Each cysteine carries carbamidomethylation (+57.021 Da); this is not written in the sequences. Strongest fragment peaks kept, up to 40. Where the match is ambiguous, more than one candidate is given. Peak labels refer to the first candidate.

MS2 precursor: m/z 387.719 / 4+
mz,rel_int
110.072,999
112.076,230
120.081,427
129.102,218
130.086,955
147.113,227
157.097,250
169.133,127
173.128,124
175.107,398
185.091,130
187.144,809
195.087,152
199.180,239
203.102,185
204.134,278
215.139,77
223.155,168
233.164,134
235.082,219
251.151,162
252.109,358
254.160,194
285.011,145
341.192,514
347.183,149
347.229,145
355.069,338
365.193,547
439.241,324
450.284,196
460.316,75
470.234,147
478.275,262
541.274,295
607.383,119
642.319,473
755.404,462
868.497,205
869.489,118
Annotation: 147.113 y1 +K, 204.134 y2 +G, 341.192 y3 +H, 470.234 y4 +E, 541.274 y5 +A, 642.319 y6 +T, 755.404 y7 +L, 203.102 b2 +TT, 129.102 y1-H2O, 130.086 y1-NH3, 185.091 b2-H2O, 175.107 a2, 187.144 TL-CO internal, 195.087 HG internal, 215.139 TL internal, 223.155 HI-CO internal, 251.151 HI internal, 252.109 NH internal, 365.193 LNH internal, 478.275 LLNH internal, 110.072 H immonium
Matches:
#1 TTLLNHILTAEHGK - 99%
Monoisotopic mass: 1546.8467 Da
Share of listed intensity explained: 68%
Bond coverage: 8 of 13
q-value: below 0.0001
Observed mass: 1546.847 Da
Residues whose order the peaks leave open: L3-I7

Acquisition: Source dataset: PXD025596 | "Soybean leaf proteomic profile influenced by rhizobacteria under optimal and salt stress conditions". Sample: Glycine max. Conditions of this sample: material: leaf; setting: growth chamber, vermiculite; time: 28 days after planting. Digest: trypsin. MS/MS acquired on Q Exactive HF.